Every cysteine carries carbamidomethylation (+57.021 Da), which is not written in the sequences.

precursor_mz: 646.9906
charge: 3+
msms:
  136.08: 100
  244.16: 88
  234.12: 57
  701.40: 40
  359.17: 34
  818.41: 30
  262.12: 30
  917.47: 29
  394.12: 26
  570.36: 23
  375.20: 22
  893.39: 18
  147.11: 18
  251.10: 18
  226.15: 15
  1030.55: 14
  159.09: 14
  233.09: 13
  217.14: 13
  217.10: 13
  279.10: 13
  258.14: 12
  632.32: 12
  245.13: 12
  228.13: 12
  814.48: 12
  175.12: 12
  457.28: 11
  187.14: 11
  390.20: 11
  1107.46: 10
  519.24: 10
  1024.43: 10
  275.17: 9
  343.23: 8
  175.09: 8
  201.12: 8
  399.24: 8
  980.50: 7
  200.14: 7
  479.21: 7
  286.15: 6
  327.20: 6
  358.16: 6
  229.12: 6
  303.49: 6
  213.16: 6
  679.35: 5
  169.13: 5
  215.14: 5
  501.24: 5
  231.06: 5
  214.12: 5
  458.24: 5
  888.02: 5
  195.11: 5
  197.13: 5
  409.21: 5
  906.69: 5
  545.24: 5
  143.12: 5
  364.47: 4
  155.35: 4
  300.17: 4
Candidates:
* YDDLKEEMTLMLNVPK (confident)
PTMs: none
Formula: C85H139N19O28S2
Monoisotopic mass: 1937.9478 Da
Precursor mass error: +1.1 ppm
Bond coverage: 11 of 15
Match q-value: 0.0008
Protein: Unconventional myosin-Va (Myo5a, Q9QYF3)
Residues: 1092-1107
Organism: Rattus norvegicus
Measured neutral mass: 1937.950 Da
Residues whose order the peaks leave open: Y1-D2, L4-E7
Peak labels: 147.11 -> y(1)+ +K; 244.16 -> y(2)+ +P; 343.23 -> y(3)+ +V; 457.28 -> y(4)+ +N; 570.36 -> y(5)+ +L; 701.40 -> y(6)+ +M; 814.48 -> y(7)+ +L; 279.10 -> b(2)+ +YD; 394.12 -> b(3)+ +D; 893.39 -> b(7)+; 1024.43 -> b(8)+ +M; 226.15 -> y(2)-H2O+; 1107.46 -> b(9)-H2O+; 251.10 -> a(2)+; 169.13 -> int. VP-CO; 187.14 -> int. TL-CO; 197.13 -> int. VP; 200.14 -> int. LN-CO; 201.12 -> int. DL-CO; 214.12 -> int. NV; 215.14 -> int. TL; 217.14 -> int. LM-CO; 228.13 -> int. LN; 229.12 -> int. DL; 231.06 -> int. DD; 245.13 -> int. LM; 258.14 -> int. KE; 327.20 -> int. LNV; 359.17 -> int. MLN; 136.08 -> Imm-Y

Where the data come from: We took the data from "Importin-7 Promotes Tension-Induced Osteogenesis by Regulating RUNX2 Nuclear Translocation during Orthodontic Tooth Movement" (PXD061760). The sample material stems from Rattus norvegicus. The sample: material: bone marrow mesenchymal stem cells (lysate); pull-down: IgG control; extract: immunoprecipitate. Peptides were produced with trypsin as the protease. The measurements were made on Q Exactive. Multiply charged fragments may be listed at their singly charged m/z, since the data were charge-deconvoluted.